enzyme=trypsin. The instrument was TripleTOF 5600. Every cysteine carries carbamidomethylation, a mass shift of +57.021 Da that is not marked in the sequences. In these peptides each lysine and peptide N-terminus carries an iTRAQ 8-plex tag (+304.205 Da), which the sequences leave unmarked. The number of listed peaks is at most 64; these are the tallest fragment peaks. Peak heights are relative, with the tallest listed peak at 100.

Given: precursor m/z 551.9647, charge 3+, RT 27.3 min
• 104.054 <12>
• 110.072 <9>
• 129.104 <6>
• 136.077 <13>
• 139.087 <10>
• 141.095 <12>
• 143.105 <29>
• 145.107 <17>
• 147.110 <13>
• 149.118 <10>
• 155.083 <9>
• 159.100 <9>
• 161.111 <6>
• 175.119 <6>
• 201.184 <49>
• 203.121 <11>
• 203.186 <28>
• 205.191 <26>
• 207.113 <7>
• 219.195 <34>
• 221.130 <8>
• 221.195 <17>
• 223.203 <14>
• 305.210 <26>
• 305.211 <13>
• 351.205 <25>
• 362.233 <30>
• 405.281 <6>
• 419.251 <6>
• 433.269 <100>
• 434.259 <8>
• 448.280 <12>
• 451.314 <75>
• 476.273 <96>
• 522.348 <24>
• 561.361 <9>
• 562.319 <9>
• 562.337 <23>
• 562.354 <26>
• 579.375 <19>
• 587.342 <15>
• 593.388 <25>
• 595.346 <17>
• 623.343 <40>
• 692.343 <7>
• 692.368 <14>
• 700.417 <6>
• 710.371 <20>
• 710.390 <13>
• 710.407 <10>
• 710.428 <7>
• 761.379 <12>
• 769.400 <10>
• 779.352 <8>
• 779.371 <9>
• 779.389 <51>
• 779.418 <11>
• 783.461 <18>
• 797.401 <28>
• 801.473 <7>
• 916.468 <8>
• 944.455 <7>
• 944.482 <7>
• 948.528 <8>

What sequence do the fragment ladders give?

The precursor sits at m/z 551.9647 with charge 3+, so the neutral mass is 1652.872 Da.

Here is the y series, read from the C-terminus and starting from water plus a proton (19.018):
y1 451.314: +432.296 = K(+304.21)
y2 579.375: +128.061 = Q
y3 710.407: +131.032 = M
Taking the last y ion from MH+ leaves 943.47 = a gap, not read here

With a proton (1.007) as the starting point, the b ladder from the N-terminus reads:
b1 362.233: +361.226 = G with the terminal +304.21
b2 476.273: +114.040 = N
b3 623.343: +147.070 = F
b4 710.371: +87.028 = S
b5 797.401: +87.030 = S
b6 944.482: +147.081 = F
Remainder from the last b ion to MH+ minus water: 691.39 = a gap, not read here

The match is the peptide GNFSSFMQK. Its calculated mass is 1652.881 Da.

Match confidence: high, 99%
Assignments: 104.054 is M immonium | 305.210 is whole tag | 362.233 is b1+ | 448.280 is a2+ | 451.314 is y1+ | 476.273 is b2+ | 561.361 is y2-H2O+ | 562.354 is y2-NH3+ | 579.375 is y2+ | 595.346 is a3+ | 623.343 is b3+ | 692.368 is b4-H2O+ | 710.371 is b4+ | 710.407 is y3+ | 779.389 is b5-H2O+ | 797.401 is b5+ | 944.482 is b6+